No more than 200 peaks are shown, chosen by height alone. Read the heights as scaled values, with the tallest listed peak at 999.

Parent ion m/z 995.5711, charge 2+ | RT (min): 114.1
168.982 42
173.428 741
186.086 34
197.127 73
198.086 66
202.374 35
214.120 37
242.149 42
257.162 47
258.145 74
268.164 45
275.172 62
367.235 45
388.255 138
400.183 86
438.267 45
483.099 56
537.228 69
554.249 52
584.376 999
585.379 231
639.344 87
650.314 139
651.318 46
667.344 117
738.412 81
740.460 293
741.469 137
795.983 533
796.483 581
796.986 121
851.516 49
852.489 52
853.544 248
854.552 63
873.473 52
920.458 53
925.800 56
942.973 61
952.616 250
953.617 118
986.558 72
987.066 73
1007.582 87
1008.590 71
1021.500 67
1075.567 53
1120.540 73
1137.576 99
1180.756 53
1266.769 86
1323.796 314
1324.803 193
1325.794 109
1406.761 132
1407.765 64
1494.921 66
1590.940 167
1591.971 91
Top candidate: VGENPGLGSQVVLGVPVIQK [0.99]
Modifications: none
Formula: C89H152N24O27
Mass error: +0.9 ppm
Protein: Cell shape-determining protein (WMQ36_03450, A0ABV1D4L9)
Location: 149-168
Organism: Enterocloster hominis
Observed mass: 1989.128 Da
Ion assignments:
  197.127 internal VP
  242.149 internal IQ
  257.162 y2-H2O
  258.145 a3
  268.164 internal PGL
  275.172 y2
  367.235 internal LGVP
  388.255 y3
  400.183 b4
  438.267 internal PVIQ
  537.228 b6-NH3
  554.249 b6
  584.376 y5
  585.379 y5 iso1
  639.344 a7
  650.314 b7-NH3
  651.318 b7-NH3 iso1
  667.344 b7
  740.460 y7
  741.469 y7 iso1
  795.983 y16^2
  796.483 y16^2 iso1
  796.986 y16^2 iso2
  853.544 y8
  854.552 y8 iso1
  952.616 y9
  953.617 y9 iso1
  986.558 p-H2O^2
  987.066 p-H2O^2 iso1
  1021.500 b11-NH3
  1120.540 b12-NH3
  1137.576 b12
  1266.769 y12
  1323.796 y13
  1324.803 y13 iso1
  1406.761 b15
  1407.765 b15 iso1
  1590.940 y16

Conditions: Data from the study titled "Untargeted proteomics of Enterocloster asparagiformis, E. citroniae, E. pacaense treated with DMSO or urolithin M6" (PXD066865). Experimental condition: material: cell lysate; treatment: vehicle (DMSO); time: 4 h. Proteolysis: trypsin. Instrument used: Orbitrap Fusion.